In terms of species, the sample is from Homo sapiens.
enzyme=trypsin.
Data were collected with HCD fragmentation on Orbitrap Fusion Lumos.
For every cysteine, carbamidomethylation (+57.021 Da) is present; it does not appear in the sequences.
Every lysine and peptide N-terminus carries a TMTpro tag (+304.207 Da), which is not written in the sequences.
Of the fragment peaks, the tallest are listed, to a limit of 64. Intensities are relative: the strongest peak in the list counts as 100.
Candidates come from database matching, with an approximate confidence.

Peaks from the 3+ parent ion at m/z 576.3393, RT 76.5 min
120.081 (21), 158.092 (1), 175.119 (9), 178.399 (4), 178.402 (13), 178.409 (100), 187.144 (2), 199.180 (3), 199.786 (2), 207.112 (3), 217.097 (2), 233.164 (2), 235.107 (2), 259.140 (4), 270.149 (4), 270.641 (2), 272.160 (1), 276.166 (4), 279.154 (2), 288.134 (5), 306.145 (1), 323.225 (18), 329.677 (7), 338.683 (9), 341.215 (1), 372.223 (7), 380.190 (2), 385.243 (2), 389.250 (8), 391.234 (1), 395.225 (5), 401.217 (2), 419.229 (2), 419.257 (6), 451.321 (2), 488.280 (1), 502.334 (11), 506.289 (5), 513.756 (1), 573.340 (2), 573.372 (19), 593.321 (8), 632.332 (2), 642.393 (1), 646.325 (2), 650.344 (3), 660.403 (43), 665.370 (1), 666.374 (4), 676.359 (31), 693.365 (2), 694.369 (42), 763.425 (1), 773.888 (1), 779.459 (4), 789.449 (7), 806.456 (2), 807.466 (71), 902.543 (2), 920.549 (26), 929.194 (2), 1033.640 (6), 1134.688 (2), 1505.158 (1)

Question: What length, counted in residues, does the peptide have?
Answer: 13 amino acid residues.

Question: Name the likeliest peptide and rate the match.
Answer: NSSTLLFSALITR
ID confidence: firm, 99%
Lower-ranked matches: -

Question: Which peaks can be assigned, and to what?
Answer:
120.08 → F immonium
158.09 → y1-NH3
175.12 → y1
207.11 → internal-FS-CO
217.10 → internal-FS-H2O
235.11 → internal-FS
259.14 → y2-NH3
272.16 → internal-SAL
276.17 → y2
288.13 → internal-FSA-H2O
306.15 → internal-FSA
372.22 → y3-NH3
385.24 → internal-SALI
389.25 → y3
419.23 → internal-LFSA
419.26 → b1
488.28 → b2-H2O
502.33 → y4
506.29 → b2
573.37 → y5
593.32 → b3
642.39 → y6-H2O
660.40 → y6
666.37 → a4
676.36 → b4-H2O
694.37 → b4
789.45 → b5-H2O
1033.64 → y9
1134.69 → y10